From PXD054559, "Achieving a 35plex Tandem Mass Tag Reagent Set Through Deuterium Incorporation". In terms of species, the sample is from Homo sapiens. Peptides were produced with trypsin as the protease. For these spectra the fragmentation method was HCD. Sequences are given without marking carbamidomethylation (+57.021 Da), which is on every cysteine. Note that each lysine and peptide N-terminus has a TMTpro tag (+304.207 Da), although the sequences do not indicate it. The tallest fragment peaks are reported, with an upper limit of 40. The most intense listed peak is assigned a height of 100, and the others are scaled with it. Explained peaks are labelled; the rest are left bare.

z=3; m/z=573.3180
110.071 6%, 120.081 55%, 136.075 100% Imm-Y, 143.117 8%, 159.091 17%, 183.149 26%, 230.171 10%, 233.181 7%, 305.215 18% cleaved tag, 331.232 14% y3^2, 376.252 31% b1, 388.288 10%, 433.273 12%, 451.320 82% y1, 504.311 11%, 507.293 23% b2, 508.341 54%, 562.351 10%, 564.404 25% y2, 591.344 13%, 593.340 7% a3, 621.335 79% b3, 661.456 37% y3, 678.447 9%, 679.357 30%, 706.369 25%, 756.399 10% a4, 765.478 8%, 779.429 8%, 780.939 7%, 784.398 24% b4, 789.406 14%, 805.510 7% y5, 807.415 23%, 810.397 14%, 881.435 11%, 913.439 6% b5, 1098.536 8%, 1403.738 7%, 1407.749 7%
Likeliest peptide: AMNYEGSPIK
Estimated confidence: 99%
Modified residues: only the fixed ones
Formula: C64[13C]14H126N14[15N]4O22S
Calculated monoisotopic mass: 1716.9366 Da
Mass error: -2.6 ppm
Intensity explained: 53%
Cleavages seen: 8 of 9
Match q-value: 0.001
Organism: Homo sapiens
Neutral mass: 1716.932 Da
Residues whose order the peaks leave open: G6-S7